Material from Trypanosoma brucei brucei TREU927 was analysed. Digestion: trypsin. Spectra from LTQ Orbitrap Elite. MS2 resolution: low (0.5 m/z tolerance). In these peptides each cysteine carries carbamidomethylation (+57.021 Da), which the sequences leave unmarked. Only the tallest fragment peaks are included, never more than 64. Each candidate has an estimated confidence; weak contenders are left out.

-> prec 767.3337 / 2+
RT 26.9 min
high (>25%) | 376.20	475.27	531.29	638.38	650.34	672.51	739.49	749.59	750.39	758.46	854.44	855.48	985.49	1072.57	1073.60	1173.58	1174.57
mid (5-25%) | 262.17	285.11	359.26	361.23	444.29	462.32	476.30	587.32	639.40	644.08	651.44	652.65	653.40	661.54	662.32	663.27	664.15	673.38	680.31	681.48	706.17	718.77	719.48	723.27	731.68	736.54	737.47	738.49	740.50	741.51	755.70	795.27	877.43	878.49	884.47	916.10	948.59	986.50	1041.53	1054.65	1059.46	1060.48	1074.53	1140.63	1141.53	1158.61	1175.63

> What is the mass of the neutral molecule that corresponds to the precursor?
Subtract 1.00728 from the m/z and multiply the result by 2: 1532.653 Da.

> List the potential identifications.
ATGMTSMDTYVNSR
Confidence in the match: 99%

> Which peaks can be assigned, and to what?
262.17 = y2+, 359.26 = y3-NH3+, 361.23 = b4+, 376.20 = y3+, 444.29 = b5-H2O+, 462.32 = b5+, 475.27 = y4+, 476.30 = y4+ M+1, 531.29 = b6-H2O+, 587.32 = y10++, 638.38 = y5+, 639.40 = y5+ M+1, 662.32 = b7-H2O+, 663.27 = b7-H2O+ M+1, 680.31 = b7+, 681.48 = y12++, 739.49 = y6+, 758.46 = parent-H2O++, 795.27 = b8+, 854.44 = y7+, 855.48 = y7+ M+1, 985.49 = y8+, 986.50 = y8+ M+1, 1041.53 = b10-H2O+, 1054.65 = y9-H2O+, 1059.46 = b10+, 1072.57 = y9+, 1073.60 = y9+ M+1, 1158.61 = b11+, 1173.58 = y10+, 1174.57 = y10+ M+1

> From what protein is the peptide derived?
Uncharacterized protein (Tb11.01.1840, Q383S1), residues 121 to 134.

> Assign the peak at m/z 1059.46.
The ion observed at m/z 1059.46 is b10+. It represents the first 10 residues (ATGMTSMDTY), charge 1+.

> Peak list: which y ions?
y2, y3, y4, y5, y6, y7, y8, y9, y10 and y12.

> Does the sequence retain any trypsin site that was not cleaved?
It has none.